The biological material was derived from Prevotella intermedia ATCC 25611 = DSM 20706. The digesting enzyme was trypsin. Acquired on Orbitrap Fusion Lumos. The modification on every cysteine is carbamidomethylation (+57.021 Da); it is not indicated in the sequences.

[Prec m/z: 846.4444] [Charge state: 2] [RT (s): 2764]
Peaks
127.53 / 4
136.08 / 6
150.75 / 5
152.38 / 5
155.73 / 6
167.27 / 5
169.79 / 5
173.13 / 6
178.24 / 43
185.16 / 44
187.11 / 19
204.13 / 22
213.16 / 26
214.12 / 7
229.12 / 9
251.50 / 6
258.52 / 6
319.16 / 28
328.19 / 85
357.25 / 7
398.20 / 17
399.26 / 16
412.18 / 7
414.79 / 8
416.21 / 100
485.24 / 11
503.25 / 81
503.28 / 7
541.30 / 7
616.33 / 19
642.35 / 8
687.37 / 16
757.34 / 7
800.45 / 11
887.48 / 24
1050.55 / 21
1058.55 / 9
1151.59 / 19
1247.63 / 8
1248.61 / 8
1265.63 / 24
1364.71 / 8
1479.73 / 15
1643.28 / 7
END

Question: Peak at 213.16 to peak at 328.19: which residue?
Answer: Observed difference: 115.03. Matching residue: aspartate (D). Residue mass: 115.03.

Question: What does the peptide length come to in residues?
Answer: It has 16 residues.

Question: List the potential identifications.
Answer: VLDVNTYSLAISPN[Deamidated]GK
Reliability: high

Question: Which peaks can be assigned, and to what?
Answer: 204.13 -> y2, 319.16 -> y3, 416.21 -> y4, 503.25 -> y5, 616.33 -> y6, 687.37 -> y7, 800.45 -> y8, 887.48 -> y9, 1050.55 -> y10, 1151.59 -> y11, 1265.63 -> y12, 1364.71 -> y13, 1479.73 -> y14, 213.16 -> b2, 328.19 -> b3, 541.30 -> b5, 642.35 -> b6, 187.11 -> y2-NH3, 398.20 -> y4-H2O, 485.24 -> y5-H2O, 1247.63 -> y12-H2O, 1248.61 -> y12-NH3, 1058.55 -> b10-H2O, 185.16 -> a2, 214.12 -> int VN, 229.12 -> int LD, 136.08 -> immonium Y